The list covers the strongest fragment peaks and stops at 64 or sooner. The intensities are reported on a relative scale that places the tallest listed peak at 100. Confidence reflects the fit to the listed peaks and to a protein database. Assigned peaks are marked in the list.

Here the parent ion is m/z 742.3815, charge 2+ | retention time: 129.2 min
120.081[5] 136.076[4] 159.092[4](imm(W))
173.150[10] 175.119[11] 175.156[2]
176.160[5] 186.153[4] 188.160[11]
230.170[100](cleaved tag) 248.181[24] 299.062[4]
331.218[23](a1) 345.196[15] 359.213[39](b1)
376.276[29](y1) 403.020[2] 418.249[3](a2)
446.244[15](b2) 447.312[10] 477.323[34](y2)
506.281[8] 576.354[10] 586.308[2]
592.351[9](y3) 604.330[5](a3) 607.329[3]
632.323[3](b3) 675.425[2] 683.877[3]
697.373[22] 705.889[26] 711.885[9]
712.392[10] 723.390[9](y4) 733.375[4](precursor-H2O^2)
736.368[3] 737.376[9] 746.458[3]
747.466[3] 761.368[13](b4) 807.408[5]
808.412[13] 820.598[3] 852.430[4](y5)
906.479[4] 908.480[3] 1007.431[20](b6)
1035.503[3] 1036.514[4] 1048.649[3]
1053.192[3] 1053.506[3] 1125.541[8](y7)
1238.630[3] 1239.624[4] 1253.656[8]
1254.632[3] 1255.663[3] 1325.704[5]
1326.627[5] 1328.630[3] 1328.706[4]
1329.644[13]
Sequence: [+229.1629]-ESWEMDTK[+229.1629]
Confidence: 0.99
Mods: a TMT 6/10/11-plex tag on the N-terminus and a TMT 6/10/11-plex tag on K8 | Formula: C59[13C]8H104N12[15N]2O21S | Precursor error: +3.7 ppm | Cleavages seen: 7 of 7 | Source protein: Peptidyl-prolyl cis-trans isomerase FKBP5 (FKBP5, Q13451) | Taxon: Homo sapiens

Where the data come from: Taxon: Homo sapiens. The sample: material: lung tissue; clinical group: never-smoker lung adenocarcinoma without EGFR or ALK alteration; extract: tryptic peptides, high-pH reversed-phase fraction, global proteome; fraction: 24. Proteolysis: trypsin. MS instrument: Q Exactive | fragmentation: HCD.